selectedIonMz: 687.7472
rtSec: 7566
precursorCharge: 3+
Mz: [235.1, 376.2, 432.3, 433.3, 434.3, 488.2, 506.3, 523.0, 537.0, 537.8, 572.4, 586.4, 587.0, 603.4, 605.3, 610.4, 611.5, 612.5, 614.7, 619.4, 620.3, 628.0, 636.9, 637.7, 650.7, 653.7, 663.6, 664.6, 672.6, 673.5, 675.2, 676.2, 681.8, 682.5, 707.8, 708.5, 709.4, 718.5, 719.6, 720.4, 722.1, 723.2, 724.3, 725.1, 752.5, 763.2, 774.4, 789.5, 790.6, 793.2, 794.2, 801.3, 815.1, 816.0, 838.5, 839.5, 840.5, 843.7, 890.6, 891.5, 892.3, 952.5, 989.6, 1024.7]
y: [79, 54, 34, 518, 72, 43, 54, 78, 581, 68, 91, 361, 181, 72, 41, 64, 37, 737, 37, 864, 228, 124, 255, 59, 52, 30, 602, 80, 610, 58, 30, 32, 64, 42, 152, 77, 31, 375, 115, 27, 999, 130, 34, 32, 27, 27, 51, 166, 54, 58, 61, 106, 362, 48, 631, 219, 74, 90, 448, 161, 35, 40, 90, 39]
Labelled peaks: 722.1 = b12++; 619.4 = y3+; 612.5 = y9++; 838.5 = b6+; 672.6 = b11++; 663.6 = b11-H2O++; 537.0 = b8++; 433.3 = y2+; 890.6 = y6+; 718.5 = y4+; 815.1 = b13++; 586.4 = b9++; 636.9 = b10++; 620.3 = y3+ M+1; 789.5 = y5+; 891.5 = y6+ M+1; 628.0 = b10-H2O++; 719.6 = y4+ M+1; 843.7 = b14++; 989.6 = y7+; 434.3 = y2+ M+1; 610.4 = b4+; 376.2 = y1+; 790.6 = y5+ M+1
Peptide call: [TMT6plex]-GPIIVEPHVTAVWGK[TMT6plex]
How sure: high, 99%
Chemical formula: C92[13C]8H159N21[15N]2O23 | Error: +0.5 ppm | Bonds covered: 9 of 14 | Taxon: Homo sapiens | Precursor neutral mass: 2060.220 Da | Residues the ladder does not order: G1-I4, V5-E6, P7-H8

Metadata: Source species: Homo sapiens. Proteolysis: trypsin. Spectra from Orbitrap Fusion, fragmentation method CID. Fragment tolerance: 0.5 m/z.